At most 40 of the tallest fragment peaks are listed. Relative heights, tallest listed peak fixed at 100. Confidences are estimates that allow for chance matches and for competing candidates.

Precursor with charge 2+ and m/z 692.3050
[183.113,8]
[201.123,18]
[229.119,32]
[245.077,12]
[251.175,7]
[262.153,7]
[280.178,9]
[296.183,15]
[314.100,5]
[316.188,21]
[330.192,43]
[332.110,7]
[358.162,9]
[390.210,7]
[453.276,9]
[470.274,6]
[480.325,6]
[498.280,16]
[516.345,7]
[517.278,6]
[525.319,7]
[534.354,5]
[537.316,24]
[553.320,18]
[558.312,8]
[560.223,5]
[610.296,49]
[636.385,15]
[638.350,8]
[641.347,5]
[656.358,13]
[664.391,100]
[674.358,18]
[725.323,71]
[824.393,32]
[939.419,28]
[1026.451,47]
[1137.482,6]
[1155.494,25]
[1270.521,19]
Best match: LDESDVDGYQSR
P(correct): 99%
Mods: none; Calculated mass: 1382.5950 Da; Precursor error: +0.3 ppm; Explained intensity: 50%
Matched peaks: 201.123: a2, 229.119: b2, 245.077: internal DE, 262.153: y2, 314.100: internal DES-H2O, 332.110: internal DES, 358.162: b3, 390.210: y3, 560.223: b5, 610.296: y5, 725.323: y6, 824.393: y7, 939.419: y8, 1026.451: y9, 1137.482: y10-H2O, 1155.494: y10, 1270.521: y11

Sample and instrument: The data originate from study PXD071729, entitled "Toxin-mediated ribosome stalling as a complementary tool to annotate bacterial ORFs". Sample from Mycobacterium tuberculosis H37Rv. The proteins had been digested by trypsin. The peptides were measured on Orbitrap Eclipse.